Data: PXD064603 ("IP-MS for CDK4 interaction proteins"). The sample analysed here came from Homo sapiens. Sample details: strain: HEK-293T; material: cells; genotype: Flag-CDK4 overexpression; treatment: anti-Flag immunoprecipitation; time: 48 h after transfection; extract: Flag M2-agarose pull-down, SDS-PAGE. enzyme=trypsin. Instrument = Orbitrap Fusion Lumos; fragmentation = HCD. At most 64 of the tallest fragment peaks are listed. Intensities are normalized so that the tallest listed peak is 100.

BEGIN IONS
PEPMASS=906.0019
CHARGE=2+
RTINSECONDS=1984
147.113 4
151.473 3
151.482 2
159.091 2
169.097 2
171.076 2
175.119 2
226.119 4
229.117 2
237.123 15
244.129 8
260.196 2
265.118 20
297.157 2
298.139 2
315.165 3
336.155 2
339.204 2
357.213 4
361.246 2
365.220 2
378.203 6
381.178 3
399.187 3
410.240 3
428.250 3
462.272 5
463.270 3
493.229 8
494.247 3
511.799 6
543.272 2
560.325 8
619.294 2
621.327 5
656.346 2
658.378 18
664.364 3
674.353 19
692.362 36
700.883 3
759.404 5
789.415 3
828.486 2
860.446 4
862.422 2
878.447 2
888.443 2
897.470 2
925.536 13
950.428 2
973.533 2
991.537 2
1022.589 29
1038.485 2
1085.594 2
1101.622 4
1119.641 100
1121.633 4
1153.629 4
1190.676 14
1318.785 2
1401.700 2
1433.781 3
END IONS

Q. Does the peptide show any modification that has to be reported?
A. Negative.

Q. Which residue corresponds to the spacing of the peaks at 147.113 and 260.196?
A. The interval measures 113.083 and matches leucine or isoleucine (L/I), residue mass 113.084.

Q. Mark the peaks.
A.
y(1): 147.113
int(AP): 169.097
int(LD): 229.117
a(2): 237.123
int(DK): 244.129
y(2): 260.196
b(2): 265.118
int(PAE): 298.139
int(DKA): 315.165
int(GLPA): 339.204
int(LDK): 357.213
y(3): 361.246
int(PPGL): 365.220
b(3): 378.203
int(PAET): 399.187
int(LDKA): 428.250
int(PPPGL): 462.272
y(9)++: 463.270
b(4): 493.229
y(10)++: 511.799
y(11)++: 560.325
b(5): 621.327
y(6): 658.378
a(6): 664.364
b(6)-H2O: 674.353
b(6): 692.362
b(7): 789.415
y(8): 828.486
y(9): 925.536
y(10): 1022.589
y(11)-H2O: 1101.622
y(11): 1119.641
b(11): 1153.629
y(12): 1190.676
y(13): 1318.785

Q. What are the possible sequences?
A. {"TYLDKAPPPGLPAETIK": "high, 99%"}

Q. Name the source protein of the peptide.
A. Cyclin-dependent kinase 4 (CDK4, P11802), residues 102 to 118.

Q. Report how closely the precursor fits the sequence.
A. Against the calculated m/z of 906.0011, the error is +0.9 ppm.